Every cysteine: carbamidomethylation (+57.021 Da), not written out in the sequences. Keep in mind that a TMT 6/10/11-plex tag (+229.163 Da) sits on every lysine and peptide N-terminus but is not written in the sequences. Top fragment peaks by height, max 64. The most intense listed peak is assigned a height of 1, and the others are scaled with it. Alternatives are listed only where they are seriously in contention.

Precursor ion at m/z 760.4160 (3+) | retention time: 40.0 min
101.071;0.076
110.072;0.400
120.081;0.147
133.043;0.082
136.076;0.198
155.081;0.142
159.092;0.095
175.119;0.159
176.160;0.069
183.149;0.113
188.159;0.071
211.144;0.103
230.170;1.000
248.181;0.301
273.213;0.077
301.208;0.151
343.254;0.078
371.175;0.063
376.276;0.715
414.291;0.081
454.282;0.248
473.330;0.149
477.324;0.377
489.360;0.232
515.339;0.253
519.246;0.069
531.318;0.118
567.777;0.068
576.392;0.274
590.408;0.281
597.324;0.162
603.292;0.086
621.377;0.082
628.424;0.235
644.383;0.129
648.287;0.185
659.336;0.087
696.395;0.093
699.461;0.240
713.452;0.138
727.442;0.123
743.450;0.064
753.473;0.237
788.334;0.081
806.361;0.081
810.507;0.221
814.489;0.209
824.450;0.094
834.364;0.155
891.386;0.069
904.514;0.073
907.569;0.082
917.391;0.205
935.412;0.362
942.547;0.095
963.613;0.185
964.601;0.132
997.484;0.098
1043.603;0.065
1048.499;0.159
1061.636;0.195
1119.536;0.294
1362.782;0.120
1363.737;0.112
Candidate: CEEWTIAVPGPPHSLK (confidence 0.99)
Intensity explained: 44%
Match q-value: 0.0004
Source protein: Myomesin-1 (MYOM1, P52179)
Observed mass: 2278.226 Da
Residues the ladder does not order: C1-E2, P9-G10
What each peak is: y1+ at 376.28 | y2+ at 489.36 | y3+ at 576.39 | y4+ at 713.45 | y5+ at 810.51 | y6++ at 454.28 | y8+ at 1061.64 | y8++ at 531.32 | b2+ at 519.25 | b3+ at 648.29 | b4+ at 834.36 | b5+ at 935.41 | b6+ at 1048.50 | b7+ at 1119.54 | Imm-H at 110.07 | Imm-C(cam) at 133.04 | Imm-W at 159.09 | tag ion at 230.17

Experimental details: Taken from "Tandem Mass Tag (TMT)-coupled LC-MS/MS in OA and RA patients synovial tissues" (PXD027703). The sample analysed here came from Homo sapiens. Recorded for this sample: run type: fraction series; material: synovial tissue; mixed groups: rheumatoid arthritis pools and osteoarthritis pools; extract: high pH reversed-phase peptide fraction. Digested with trypsin. Instrument = Q Exactive; fragmentation = HCD.